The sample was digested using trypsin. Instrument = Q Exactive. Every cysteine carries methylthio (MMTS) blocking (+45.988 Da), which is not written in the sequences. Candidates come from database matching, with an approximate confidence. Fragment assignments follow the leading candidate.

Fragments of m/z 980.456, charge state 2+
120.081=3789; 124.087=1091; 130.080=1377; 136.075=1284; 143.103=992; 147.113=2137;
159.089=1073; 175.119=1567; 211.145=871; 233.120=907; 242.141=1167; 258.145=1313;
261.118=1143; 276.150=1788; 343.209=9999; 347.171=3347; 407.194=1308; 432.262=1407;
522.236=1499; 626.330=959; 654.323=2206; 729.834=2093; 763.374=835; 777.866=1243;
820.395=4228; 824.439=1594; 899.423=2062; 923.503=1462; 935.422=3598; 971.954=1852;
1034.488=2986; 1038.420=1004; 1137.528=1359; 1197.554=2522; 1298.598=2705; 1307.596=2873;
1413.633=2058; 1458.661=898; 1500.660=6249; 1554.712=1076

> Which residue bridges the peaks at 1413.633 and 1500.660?
That is a gap of 87.027, so it matches serine (S) (residue mass 87.032).

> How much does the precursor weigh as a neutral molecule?
Take the m/z, subtract 1.00728, multiply what remains by 2, and you get 1958.897 Da.

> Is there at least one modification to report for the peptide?
No modifications to list.

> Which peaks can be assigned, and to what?
175.119 → y1 +R
343.209 → y3 +PA
820.395 → y8
935.422 → y9 +D
1034.488 → y10 +V
1298.598 → y12 +TY
1413.633 → y13 +D
1500.660 → y14 +S
347.171 → b4
1197.554 → b12
971.954 → parent-NH3++
258.145 → internal GIS
120.081 → Imm-F
136.075 → Imm-Y

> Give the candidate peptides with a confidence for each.
AAFGISDTYVDGSAFDPAR [0.99]
Apparently also in the isolation window: YPIEHGIITNWDDMEK [z=2] - y1 147.113, y3 407.194, b8 923.503, y8 1038.420, y12 1458.661, b13 1554.712